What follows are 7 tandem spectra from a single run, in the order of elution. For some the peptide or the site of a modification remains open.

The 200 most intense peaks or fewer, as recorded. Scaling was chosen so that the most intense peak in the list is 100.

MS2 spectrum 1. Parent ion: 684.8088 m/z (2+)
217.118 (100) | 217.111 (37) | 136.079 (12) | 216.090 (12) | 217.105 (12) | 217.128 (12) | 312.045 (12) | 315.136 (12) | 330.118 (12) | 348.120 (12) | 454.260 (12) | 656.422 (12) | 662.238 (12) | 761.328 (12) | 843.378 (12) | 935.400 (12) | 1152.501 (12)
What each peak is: 217.118: y2 | 136.079: Imm-Y | 348.120: internal EM(ox)A | 662.238: b6 | 761.328: b7 | 1152.501: b10
Best hit: ANEM(ox)AEVVYEPT
Estimated probability: 0.65
Precursor neutral mass: 1367.603 Da

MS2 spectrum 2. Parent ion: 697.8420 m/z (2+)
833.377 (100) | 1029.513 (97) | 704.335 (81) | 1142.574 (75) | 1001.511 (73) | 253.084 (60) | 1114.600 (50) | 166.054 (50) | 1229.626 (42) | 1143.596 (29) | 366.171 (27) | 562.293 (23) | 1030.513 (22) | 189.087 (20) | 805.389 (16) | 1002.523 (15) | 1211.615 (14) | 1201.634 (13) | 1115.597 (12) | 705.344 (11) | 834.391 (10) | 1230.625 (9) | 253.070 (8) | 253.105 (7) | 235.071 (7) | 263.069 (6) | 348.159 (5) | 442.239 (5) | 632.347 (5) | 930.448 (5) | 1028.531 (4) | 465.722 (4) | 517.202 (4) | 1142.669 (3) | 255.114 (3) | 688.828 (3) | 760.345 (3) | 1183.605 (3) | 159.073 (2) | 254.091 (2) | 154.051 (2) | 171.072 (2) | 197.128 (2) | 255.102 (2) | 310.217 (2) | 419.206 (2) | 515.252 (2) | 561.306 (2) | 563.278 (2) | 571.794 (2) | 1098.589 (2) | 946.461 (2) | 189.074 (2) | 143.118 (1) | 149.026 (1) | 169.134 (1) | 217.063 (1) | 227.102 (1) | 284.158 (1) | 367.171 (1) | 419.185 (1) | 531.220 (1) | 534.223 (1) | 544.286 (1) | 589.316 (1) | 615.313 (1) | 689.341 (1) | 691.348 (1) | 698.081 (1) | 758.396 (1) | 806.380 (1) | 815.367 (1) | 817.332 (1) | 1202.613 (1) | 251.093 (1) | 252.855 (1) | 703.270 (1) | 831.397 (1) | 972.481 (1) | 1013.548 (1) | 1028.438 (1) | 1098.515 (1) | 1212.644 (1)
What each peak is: 833.377: b7 | 1029.513: b9 | 704.335: b6 | 1142.574: b10 | 1001.511: a9 | 253.084: y2 | 166.054: y1 | 1229.626: b11 | 366.171: y3 | 562.293: y5 | 1030.513: b9 isotope | 189.087: y2-64 | 805.389: a7 | 1002.523: a9 isotope | 1211.615: b11-18 | 705.344: b6 isotope | 1230.625: b11 isotope | 235.071: y2-18 | 348.159: y3-18 | 442.239: b4 | 930.448: b8 | 465.722: b8^2+ | 688.828: prec-18^2+ | 197.128: internal PV | 419.206: internal DRF | 515.252: b9^2+ | 563.278: b10-17^2+ | 571.794: b10^2+ | 143.118: a2 | 169.134: internal PV-28 | 227.102: internal EP | 367.171: y3 isotope | 544.286: y5-18 | 589.316: b5 | 615.313: b11^2+ | 691.348: y6 | 815.367: b7-18
Best hit: GIDRFDEPVLSM(ox)
Estimated probability: 0.99
Mods: oxidation on M12; Error: +10.5 ppm; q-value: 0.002; From protein: Photosystem II CP43 reaction center protein (psbC, P10898); Precursor neutral mass: 1393.669 Da; Specificity: one end was not made by the enzyme

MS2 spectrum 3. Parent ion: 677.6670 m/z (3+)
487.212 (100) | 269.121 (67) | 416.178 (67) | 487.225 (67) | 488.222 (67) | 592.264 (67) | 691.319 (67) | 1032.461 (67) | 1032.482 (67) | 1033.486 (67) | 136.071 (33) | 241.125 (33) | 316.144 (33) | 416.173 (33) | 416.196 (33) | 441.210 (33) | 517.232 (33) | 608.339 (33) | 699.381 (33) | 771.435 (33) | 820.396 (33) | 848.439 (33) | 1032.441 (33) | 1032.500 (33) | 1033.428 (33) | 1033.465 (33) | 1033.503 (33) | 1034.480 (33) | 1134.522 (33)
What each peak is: 487.212: b5 | 269.121: b3-18 | 416.178: b4 | 487.225: y4-18 | 592.264: y5 | 1032.461: y9 | 699.381: b7 | 820.396: y7
Best hit: (carb)-GSVEAIVQATPDEVSSENR
Estimated probability: 0.40
Precursor neutral mass: 2029.979 Da

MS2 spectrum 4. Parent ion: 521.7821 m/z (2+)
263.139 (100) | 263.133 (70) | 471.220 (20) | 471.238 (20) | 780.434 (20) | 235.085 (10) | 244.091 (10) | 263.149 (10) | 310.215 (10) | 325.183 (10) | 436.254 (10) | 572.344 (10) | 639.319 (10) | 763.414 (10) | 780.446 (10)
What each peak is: 263.139: y2 | 471.220: b4 | 780.434: b7 | 244.091: internal NE | 572.344: y5
Best hit: VNEQPVLPF
Estimated probability: 0.55
Precursor neutral mass: 1041.550 Da

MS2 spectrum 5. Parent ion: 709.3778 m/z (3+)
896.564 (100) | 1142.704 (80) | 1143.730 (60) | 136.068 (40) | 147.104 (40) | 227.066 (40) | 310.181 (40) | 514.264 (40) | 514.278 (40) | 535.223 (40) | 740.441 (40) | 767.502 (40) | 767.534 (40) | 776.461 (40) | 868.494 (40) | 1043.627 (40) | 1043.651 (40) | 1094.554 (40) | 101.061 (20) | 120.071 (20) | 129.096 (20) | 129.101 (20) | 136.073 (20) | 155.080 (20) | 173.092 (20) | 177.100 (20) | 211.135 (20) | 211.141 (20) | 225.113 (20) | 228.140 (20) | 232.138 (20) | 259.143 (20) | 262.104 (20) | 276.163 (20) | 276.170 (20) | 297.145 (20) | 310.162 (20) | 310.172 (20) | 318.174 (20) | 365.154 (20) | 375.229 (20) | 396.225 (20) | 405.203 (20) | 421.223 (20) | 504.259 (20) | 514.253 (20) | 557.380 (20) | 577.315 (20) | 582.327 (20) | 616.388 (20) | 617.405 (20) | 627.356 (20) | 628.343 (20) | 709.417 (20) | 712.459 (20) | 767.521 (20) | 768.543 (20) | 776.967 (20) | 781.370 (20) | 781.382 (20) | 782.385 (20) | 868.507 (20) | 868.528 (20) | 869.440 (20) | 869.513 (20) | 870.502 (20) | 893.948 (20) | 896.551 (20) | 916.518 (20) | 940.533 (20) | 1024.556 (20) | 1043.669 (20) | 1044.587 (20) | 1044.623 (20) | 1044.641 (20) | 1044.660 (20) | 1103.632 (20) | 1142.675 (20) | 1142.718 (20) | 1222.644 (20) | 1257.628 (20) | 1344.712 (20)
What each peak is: 514.264: b4 | 740.441: b6 | 868.494: b7 | 1094.554: y9 | 129.101: y1-18 | 136.073: Imm-Y | 310.172: y2 | 627.356: b5 | 781.370: y6 | 1257.628: y10 | 1344.712: b11
Best hit: LREDILQYAELDIQDYK at M+1
Estimated probability: 0.70
Precursor neutral mass: 2125.112 Da (M+1 peak)

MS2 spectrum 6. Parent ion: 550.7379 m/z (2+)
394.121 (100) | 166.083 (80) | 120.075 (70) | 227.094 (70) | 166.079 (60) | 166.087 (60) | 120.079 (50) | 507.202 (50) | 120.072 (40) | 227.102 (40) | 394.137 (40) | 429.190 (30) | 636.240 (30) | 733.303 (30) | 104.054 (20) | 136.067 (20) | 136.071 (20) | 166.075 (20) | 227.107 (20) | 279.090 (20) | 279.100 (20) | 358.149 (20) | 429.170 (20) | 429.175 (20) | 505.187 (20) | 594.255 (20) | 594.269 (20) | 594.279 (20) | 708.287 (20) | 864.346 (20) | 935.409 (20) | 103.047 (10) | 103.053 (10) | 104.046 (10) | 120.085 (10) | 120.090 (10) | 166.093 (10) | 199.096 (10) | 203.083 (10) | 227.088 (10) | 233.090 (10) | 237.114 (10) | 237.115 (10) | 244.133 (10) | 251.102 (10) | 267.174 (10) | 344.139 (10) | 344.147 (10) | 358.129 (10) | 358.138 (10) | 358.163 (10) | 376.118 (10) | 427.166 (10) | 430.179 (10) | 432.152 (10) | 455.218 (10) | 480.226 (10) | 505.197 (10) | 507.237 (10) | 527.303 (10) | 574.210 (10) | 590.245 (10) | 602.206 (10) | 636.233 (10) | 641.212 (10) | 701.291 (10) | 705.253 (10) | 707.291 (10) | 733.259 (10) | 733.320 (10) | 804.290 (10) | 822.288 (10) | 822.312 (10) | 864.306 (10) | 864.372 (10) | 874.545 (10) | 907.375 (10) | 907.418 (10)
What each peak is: 394.121: b3 | 166.087: y1 | 120.079: Imm-F | 507.202: b4 | 733.303: b6 | 104.054: Imm-M | 279.100: b2 | 594.255: y5 | 864.346: b7 | 251.102: a2 | 344.147: internal DDL | 376.118: b3-18
Best hit: YDDLPEMAF
Estimated probability: 0.98
Mods: none; Error: +7.3 ppm; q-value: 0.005; From protein: ATP synthase subunit beta, mitochondrial (ATP2, P38482); Precursor neutral mass: 1099.461 Da; Specificity: one end was not made by the enzyme

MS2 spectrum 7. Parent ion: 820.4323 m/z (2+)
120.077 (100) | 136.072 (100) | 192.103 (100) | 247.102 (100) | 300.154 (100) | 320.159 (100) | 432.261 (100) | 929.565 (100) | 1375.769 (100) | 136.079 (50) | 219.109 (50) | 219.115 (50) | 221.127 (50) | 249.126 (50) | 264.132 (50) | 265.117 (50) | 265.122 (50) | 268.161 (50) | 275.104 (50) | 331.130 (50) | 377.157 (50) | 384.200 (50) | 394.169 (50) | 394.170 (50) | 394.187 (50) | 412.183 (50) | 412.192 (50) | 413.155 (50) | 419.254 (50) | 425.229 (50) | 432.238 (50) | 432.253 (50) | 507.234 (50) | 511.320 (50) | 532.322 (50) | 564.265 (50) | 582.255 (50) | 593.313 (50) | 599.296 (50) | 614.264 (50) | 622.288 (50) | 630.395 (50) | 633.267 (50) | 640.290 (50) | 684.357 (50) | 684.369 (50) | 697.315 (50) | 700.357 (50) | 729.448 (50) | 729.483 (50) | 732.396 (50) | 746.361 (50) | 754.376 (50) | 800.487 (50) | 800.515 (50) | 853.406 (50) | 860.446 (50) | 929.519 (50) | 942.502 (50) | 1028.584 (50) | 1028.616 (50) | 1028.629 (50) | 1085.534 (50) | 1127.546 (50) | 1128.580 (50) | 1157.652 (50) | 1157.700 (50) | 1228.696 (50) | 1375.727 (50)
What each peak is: 120.077: Imm-F | 136.072: Imm-Y | 247.102: b2-18 | 265.117: b2 | 394.170: b3-18 | 412.183: b3 | 432.238: y4 | 729.448: y7 | 800.487: y8 | 929.519: y9 | 1028.584: y10 | 1157.652: y11 | 1228.696: y12 | 1375.727: y13
Best hit: YTFAEVEAVVVDAVK
Estimated probability: 0.90
Mods: none; Error: -0.3 ppm; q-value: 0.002; From protein: Eukaryotic translation initiation factor 3 subunit A (CHLRE_13g564250v5, A0A2K3CZ51); Precursor neutral mass: 1638.850 Da; Specificity: one end was not made by the enzyme

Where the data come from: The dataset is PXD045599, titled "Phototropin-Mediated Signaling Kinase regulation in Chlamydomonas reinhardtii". Taxonomy: Chlamydomonas reinhardtii. Digested with trypsin. Recorded on TripleTOF 5600.